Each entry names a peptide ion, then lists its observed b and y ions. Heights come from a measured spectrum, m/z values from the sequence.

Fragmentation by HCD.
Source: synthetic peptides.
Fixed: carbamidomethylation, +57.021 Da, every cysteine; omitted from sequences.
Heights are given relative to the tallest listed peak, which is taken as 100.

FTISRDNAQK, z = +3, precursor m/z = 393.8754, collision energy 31
147.1128, 63 = y1
249.1234, 22 = b2
275.1714, 11 = y2
346.2085, 6 = y3
366.1934, 4 = y6^2
409.7094, 47 = y7^2
449.2395, 5 = b4
460.2514, 12 = y4
466.2514, 100 = y8^2
516.7753, 96 = y9^2
575.2784, 5 = y5
731.3795, 16 = y6
818.4115, 41 = y7
905.4476, 5 = b8
931.4955, 3 = y8

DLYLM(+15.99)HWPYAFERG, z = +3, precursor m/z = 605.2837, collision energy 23
229.1183, 25 = b2
254.6293, 2 = y4^2
290.1479, 1 = y5^2
361.1830, 3 = y3
392.1816, 12 = b3
420.2060, 13 = y7^2
488.2233, 3 = b7^2
505.2657, 2 = b4
508.2514, 14 = y4
513.2456, 2 = y8^2
536.7497, 3 = b8^2
579.2885, 20 = y5
581.7751, 9 = y9^2
618.2813, 3 = b9^2
653.7999, 2 = b10^2
655.2928, 24 = y10^2
711.8348, 45 = y11^2
742.3519, 10 = y6
789.3600, 1 = b6
793.3665, 100 = y12^2
839.4046, 18 = y7
975.4393, 4 = b7
1025.4839, 3 = y8
1162.5428, 1 = y9

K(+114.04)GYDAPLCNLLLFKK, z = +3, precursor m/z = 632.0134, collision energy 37
147.1128, 10 = y1
275.2078, 19 = y2
300.1666, 4 = b2
325.1506, 3 = b5^2
373.6770, 7 = b6^2
422.2762, 23 = y3
430.2191, 1 = b7^2
463.2299, 7 = b3
518.3046, 3 = y8^2
535.3602, 21 = y4
574.8466, 1 = y9^2
578.2569, 12 = b4
623.3730, 8 = y10^2
648.4443, 22 = y5
649.2940, 100 = b5
658.8916, 2 = y11^2
716.4050, 2 = y12^2
746.3468, 6 = b6
761.5284, 9 = y6
859.4308, 16 = b7
875.5713, 13 = y7
1019.4615, 3 = b8
1035.6019, 17 = y8
1133.5044, 3 = b9
1148.6860, 5 = y9
1245.7388, 4 = y10

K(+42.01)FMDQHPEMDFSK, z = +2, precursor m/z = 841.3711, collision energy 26
147.1128, 11 = y1
234.1448, 20 = y2
318.1812, 47 = b2
381.2133, 21 = y3
496.2402, 10 = y4
564.2487, 30 = b4
627.2807, 7 = y5
651.2681, 8 = b10^2
682.7841, 32 = y11^2
692.3073, 7 = b5
756.3232, 21 = y6
829.3661, 55 = b6
853.3760, 100 = y7
990.4349, 31 = y8
1118.4935, 11 = y9
1233.5205, 20 = y10
1301.5289, 18 = b10
1364.5609, 31 = y11
1448.5973, 10 = b11
1535.6294, 7 = b12

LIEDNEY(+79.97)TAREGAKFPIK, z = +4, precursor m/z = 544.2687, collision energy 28
147.1128, 47 = y1
227.1754, 65 = b2
357.2496, 30 = y3
380.7394, 8 = y7^2
504.3181, 13 = y4
558.8298, 31 = y10^2
568.6099, 13 = y14^3
606.9523, 26 = y15^3
609.3537, 90 = y11^2
638.9593, 10 = b16^3
649.9664, 81 = y16^3
687.6611, 52 = y17^3
730.8685, 100 = y12^2
795.3898, 45 = y13^2
852.4113, 73 = y14^2
909.9247, 75 = y15^2
974.4460, 13 = y16^2